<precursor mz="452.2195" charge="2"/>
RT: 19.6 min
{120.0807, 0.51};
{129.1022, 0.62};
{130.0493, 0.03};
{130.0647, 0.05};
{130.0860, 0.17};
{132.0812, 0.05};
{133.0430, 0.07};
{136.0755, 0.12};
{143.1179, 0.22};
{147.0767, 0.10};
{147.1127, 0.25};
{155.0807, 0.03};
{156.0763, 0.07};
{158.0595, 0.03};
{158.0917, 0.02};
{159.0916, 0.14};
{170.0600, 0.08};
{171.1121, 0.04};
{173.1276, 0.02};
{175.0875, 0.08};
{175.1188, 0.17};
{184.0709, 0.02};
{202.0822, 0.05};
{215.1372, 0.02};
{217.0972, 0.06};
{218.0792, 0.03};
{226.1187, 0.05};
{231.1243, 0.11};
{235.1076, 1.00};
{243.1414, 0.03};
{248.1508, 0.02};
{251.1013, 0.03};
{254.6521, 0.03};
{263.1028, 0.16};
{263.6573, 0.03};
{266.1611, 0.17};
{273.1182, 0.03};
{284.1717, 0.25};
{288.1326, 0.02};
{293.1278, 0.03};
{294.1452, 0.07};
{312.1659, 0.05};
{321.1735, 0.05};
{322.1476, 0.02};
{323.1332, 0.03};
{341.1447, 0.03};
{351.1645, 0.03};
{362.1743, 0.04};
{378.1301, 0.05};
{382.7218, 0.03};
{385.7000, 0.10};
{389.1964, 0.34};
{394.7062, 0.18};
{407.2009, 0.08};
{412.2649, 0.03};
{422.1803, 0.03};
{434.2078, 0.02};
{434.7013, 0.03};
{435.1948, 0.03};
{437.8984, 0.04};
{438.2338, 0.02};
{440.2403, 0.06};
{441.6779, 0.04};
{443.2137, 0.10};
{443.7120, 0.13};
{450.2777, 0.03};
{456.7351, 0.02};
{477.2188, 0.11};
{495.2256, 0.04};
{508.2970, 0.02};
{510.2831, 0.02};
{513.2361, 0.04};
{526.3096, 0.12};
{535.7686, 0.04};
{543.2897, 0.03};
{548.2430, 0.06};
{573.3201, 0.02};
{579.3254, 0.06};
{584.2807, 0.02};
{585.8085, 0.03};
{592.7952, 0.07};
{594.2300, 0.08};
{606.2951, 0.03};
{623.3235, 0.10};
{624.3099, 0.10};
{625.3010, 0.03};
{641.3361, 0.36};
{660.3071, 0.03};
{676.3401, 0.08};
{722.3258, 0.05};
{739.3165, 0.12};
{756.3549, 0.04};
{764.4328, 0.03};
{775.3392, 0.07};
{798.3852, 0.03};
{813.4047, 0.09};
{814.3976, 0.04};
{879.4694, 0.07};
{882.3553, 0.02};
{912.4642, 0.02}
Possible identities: {"DFDNKHK": 0.99}
Molecular formula: C39H58N12O13
Matched intensity: 52%
From protein: Sushi domain-containing protein (A0A8C4NNZ1)
Protein positions: 510-516
Taxon: Dicentrarchus labrax
Neutral mass: 902.424 Da
Termini: one end was not made by the enzyme
Residues whose order the peaks leave open: none
Peak labels: 147.11 [y1+] | 284.17 [y2+] | 412.26 [y3+] | 526.31 [y4+] | 263.66 [y4++] | 641.34 [y5+] | 321.17 [y5++] | 394.71 [y6++] | 263.10 [b2+] | 378.13 [b3+] | 129.10 [y1-H2O+] | 130.09 [y1-NH3+] | 266.16 [y2-H2O+] | 508.30 [y4-H2O+] | 623.32 [y5-H2O+] | 624.31 [y5-NH3+] | 312.17 [y5-H2O++] | 385.70 [y6-H2O++] | 739.32 [b6-H2O+] | 235.11 [a2+] | 443.21 [precursor-H2O++] | 120.08 [Imm-F]

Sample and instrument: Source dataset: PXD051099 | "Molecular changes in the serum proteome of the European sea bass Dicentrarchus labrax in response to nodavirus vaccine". Origin (species): Dicentrarchus labrax. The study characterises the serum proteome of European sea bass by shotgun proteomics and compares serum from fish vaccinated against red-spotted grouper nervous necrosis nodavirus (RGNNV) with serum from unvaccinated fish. Sample details: material: blood serum. The proteins had been digested by trypsin. These spectra were measured on Orbitrap Exploris 480.